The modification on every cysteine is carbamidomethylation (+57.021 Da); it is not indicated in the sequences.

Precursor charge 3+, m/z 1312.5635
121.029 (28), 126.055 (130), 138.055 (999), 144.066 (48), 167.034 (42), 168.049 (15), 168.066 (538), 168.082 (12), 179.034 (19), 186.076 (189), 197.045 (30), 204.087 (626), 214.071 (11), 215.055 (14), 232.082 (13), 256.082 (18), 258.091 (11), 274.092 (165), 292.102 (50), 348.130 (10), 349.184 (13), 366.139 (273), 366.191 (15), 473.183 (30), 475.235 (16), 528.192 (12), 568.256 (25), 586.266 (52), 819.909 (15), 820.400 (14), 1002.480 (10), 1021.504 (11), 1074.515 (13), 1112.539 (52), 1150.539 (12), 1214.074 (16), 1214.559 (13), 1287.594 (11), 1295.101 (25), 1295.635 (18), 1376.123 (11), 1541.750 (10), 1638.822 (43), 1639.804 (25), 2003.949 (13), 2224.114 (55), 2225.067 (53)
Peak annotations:
| m/z | ion |
|---|---|
| 349.184 | y3 |
| 586.266 | b5 |
| 1021.504 | b9 |
| 1150.539 | b10 |
| 1287.594 | b11 |
| 568.256 | b5-18 |
| 1541.750 | b14-17 |
| 138.055 | HexNAc fragment |
| 144.066 | HexNAc fragment |
| 168.066 | HexNAc-2H2O |
| 186.076 | HexNAc-H2O |
| 204.087 | HexNAc |
| 274.092 | NeuAc-H2O |
| 292.102 | NeuAc |
| 366.139 | HexHexNAc |
| 528.192 | Hex2HexNAc |
| 1112.539 | Y1(2+) |
| 1214.074 | Y2(2+) |
| 1295.101 | Y3(2+) |
| 1376.123 | Y4(2+) |
Match: IPCSQPPQIEHGTIN[Glycan:HexNAc4Hex5NeuAc1]SSR picked at isotope +1, 0.90
Formula: C157H256N32O82S
Monoisotopic mass: 3933.6567 Da
Protein: Complement factor H (CFH, P08603)
Location: 868-885
Taxon: Homo sapiens
Precursor neutral mass: 3934.669 Da (M+1 peak)
Residues whose order the peaks leave open: I1-Q5, P6-I9, G12-N15, S16-R18

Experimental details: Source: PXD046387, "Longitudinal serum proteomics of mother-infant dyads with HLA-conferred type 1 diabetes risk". Biological source: Homo sapiens. The sample: material: serum; clinical group: HLA-conferred type 1 diabetes risk; time: time of delivery. Enzyme: trypsin. For these measurements the instrument was Q Exactive HF and fragmentation was done by HCD.